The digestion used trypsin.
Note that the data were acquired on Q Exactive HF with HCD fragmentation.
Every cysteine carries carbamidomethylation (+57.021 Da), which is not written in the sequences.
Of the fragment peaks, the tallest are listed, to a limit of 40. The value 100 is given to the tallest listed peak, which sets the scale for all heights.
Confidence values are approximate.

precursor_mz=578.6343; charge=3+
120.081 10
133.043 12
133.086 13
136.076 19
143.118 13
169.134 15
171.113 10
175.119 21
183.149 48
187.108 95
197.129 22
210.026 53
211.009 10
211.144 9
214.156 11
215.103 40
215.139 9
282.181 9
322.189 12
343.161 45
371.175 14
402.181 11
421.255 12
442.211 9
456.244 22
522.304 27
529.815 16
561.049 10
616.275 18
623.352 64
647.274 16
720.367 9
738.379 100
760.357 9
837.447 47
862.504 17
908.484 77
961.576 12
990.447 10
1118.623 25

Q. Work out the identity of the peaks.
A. 120.081 = immonium F, 133.043 = immonium C(cam), 143.118 = internal AV-CO, 171.113 = internal AV, 175.119 = y1+, 183.149 = internal PI-CO, 187.108 = a2+, 211.144 = internal PI, 215.103 = b2+, 282.181 = internal PIA, 322.189 = y2+, 343.161 = b3+, 371.175 = internal ICP, 402.181 = internal QIC, 421.255 = y3+, 442.211 = internal CPIA, 456.244 = b4+, 522.304 = y4+, 616.275 = b5+, 623.352 = y5+, 720.367 = y6-H2O+, 738.379 = y6+, 837.447 = y7+, 908.484 = y8+, 1118.623 = y10+

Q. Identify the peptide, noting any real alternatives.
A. DVQICPIAVDTTVFR (0.99)

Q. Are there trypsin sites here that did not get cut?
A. No site was missed.

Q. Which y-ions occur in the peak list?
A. y1, y2, y3, y4, y5, y6, y7, y8 and y10.

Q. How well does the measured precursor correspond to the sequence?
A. The deviation from the calculated m/z of 578.6345 is -0.4 ppm.